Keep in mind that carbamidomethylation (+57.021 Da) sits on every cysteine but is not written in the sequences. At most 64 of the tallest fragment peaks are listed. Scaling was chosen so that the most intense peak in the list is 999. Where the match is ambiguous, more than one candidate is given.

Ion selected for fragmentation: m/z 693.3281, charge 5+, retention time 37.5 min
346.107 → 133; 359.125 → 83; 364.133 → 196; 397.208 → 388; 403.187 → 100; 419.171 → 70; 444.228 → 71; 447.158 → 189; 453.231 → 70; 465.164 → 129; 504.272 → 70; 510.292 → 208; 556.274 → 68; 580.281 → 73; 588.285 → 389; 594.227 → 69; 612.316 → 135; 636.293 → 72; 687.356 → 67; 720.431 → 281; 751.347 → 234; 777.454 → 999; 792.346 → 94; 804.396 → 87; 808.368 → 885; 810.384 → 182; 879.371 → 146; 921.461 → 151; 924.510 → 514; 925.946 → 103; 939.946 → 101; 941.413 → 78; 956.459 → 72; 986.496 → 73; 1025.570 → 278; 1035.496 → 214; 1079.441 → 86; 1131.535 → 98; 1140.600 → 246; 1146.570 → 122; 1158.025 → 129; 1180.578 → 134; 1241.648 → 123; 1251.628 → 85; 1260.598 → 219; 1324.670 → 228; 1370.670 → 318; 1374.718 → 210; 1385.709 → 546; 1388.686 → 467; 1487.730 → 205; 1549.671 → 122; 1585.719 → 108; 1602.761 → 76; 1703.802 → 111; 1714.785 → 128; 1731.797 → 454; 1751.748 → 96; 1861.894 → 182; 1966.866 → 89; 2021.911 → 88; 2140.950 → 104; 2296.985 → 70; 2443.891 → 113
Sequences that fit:
1. HHSSQGGIKDVNLNDEFYDTGLNIGYGQNNR (confidence 90%)
Mods: none | Formula: C147H220N46O52 | Share of listed intensity explained: 31% | Bond coverage: 13 of 30 | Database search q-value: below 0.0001 | Observed mass: 3461.604 Da | Order not shown by the fragments: H1-V11, Y18-G21, G27-R31
Annotation:
y5 588.285
b13^2+ 687.356
y6 751.347
y7 808.368
y8 921.461
b17^2+ 939.946
y9 1035.496
y10-17 1131.535
b11 1146.570
b21^2+ 1158.025
b12 1260.598
b14 1487.730
b15-17 1585.719
b15 1602.761
a16 1703.802
b16-17 1714.785
b16 1731.797
b21-18 2296.985

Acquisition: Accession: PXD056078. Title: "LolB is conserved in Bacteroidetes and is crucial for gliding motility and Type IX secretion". The material is from Flavobacterium johnsoniae. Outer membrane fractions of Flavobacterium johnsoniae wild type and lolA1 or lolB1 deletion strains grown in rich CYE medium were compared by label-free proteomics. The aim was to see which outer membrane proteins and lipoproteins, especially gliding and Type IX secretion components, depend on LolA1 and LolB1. Digested with trypsin. The instrument in this experiment was timsTOF Pro.